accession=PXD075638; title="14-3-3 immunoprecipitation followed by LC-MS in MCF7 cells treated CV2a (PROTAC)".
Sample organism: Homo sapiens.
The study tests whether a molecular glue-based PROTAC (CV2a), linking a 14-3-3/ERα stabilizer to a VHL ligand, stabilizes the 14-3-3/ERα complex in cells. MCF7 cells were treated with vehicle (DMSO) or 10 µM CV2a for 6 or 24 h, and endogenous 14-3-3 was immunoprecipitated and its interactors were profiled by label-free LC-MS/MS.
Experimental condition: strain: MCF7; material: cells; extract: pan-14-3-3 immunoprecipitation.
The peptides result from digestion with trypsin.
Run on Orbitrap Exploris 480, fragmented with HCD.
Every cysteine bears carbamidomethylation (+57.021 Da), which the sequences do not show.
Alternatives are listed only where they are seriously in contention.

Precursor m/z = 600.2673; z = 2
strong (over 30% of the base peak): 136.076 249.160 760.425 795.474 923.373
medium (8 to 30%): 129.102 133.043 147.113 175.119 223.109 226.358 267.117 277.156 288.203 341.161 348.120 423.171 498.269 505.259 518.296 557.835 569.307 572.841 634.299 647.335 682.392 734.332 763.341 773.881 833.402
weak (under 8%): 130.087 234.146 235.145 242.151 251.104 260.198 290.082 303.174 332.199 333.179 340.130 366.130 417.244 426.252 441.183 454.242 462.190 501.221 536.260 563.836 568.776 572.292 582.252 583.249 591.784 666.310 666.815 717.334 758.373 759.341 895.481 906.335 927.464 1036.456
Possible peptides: {"YICEECGIR": 0.90}
Modified residues: only the fixed ones
Chemical formula: C49H78N14O17S2
Bond coverage: 7 of 8
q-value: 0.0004
Stretches of unproven order: C6-G7
Peak identities:
* 133.043 = C(cam) immonium
* 136.076 = Y immonium
* 175.119 = y1
* 249.160 = a2
* 277.156 = b2
* 288.203 = y2
* 290.082 = internal CE
* 462.190 = y7^2
* 505.259 = y4
* 634.299 = y5
* 763.341 = y6
* 923.373 = y7
* 1036.456 = y8